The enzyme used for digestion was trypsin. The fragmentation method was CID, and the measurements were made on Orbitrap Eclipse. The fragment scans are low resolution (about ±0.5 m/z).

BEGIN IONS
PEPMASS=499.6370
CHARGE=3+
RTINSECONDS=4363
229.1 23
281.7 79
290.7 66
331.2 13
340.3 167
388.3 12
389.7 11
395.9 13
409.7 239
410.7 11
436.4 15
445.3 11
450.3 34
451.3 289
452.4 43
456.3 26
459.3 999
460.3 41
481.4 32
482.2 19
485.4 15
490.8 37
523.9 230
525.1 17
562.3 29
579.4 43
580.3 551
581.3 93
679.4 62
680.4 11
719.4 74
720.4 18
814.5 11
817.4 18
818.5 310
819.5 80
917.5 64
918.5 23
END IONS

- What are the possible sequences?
  (+304.21)-IWDVVEK(+304.21), high

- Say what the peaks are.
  {"y1 +K(+304.21)": 451.3, "y2 +E": 580.3, "y2++": 290.7, "y3 +V": 679.4, "y3++": 340.3, "b3 +(+304.21)-IWD": 719.4, "b4 +V": 818.5, "b4++": 409.7, "b5 +V": 917.5, "b5++": 459.3, "b6++ +E": 523.9, "y2-H2O": 562.3, "b5-H2O++": 450.3, "y1 iso1": 452.4, "y2 iso1": 581.3, "y3 iso1": 680.4, "b3 iso1": 720.4, "b4 iso1": 819.5, "b5 iso1": 918.5}

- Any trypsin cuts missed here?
  Count: 0.

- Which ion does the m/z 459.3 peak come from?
  The peak at m/z 459.3 is the ion b5++, which here means the first 5 residues (IWDVV), charge 2+.

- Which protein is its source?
  Complement C3 (C3, P01024), residues 616 to 622; it is shared, with other genes numbering 1.

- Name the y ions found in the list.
  y1, y2 and y3.